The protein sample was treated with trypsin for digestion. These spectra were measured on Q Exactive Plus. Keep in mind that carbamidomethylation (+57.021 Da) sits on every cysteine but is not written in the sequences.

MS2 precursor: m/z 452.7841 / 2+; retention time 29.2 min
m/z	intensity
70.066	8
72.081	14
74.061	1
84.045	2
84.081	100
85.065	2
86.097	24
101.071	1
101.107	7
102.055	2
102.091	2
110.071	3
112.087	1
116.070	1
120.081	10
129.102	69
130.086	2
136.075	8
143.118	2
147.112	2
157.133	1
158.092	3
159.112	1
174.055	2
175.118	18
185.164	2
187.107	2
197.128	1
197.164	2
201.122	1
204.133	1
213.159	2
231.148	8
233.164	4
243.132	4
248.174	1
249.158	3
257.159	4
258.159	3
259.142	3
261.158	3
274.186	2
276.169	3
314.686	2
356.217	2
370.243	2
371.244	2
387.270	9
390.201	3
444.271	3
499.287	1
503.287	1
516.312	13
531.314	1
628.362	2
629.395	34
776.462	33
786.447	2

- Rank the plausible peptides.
  KFIELVR
Match probability: 99%

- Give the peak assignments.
  y1 175.118, y2 274.186, y3 387.270, y4 516.312, y5 629.395, y6 776.462, b2 276.169, y1-NH3 158.092, y2-NH3 257.159, y3-NH3 370.243, y4-NH3 499.287, b2-H2O 258.159, b2-NH3 259.142, b3-H2O 371.244, a1 101.107, a2 248.174, parent-NH3^2+ 444.271, LV-CO internal 185.164, LV internal 213.159, FI-CO internal 233.164, IE internal 243.132, FI internal 261.158, IEL internal 356.217, FIE internal 390.201, FIEL internal 503.287, imm V 72.081, imm E-H2O 84.045, imm K-NH3 84.081, imm L/I 86.097, imm E 102.055, imm R-NH3 112.087, imm F 120.081

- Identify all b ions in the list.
  b2.

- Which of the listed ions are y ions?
  y1, y2, y3, y4, y5 and y6.